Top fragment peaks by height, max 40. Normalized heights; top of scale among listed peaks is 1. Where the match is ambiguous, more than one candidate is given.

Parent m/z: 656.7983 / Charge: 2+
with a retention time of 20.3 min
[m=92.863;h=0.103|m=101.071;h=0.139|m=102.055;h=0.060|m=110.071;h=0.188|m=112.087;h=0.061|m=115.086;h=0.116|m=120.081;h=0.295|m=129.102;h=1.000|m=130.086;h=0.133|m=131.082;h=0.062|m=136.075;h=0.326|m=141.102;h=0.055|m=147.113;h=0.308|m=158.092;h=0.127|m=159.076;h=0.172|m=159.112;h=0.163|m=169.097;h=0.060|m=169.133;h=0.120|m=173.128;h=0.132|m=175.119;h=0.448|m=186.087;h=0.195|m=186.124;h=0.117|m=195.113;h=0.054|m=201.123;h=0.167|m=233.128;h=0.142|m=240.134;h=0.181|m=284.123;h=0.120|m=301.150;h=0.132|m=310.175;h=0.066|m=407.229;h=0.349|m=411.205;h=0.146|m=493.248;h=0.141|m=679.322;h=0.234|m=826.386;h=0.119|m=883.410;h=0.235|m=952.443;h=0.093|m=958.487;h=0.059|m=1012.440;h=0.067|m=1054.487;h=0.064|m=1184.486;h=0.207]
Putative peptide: KGDEGFGEGNFR
Confidence: firm
Other contenders: -
Molecular formula: C56H81N17O20
Monoisotopic mass: 1311.5844 Da
Intensity explained: 35%
Cleavages seen: 8 of 11
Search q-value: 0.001
Measured neutral mass: 1311.582 Da
Residues the ladder does not order: G7-E8, G9-F11
Fragment matches:
mz,ion
175.119,y1
493.248,y4
679.322,y6
826.386,y7
883.410,y8
1012.440,y9
1184.486,y11
186.124,b2
301.150,b3
158.092,y1-NH3
169.097,b2-NH3
284.123,b3-NH3
102.055,immonium E
112.087,immonium R-NH3
120.081,immonium F

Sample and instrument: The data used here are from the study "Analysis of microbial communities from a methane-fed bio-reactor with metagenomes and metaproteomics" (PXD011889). Recorded for this sample: organism: bioreactor microbial community (Methylocystis, Pseudoxanthomonas, Meiothermus); treatment: methane with selenate as electron acceptor. Cleavage enzyme: trypsin. For these measurements the instrument was Q Exactive Plus and fragmentation was done by HCD.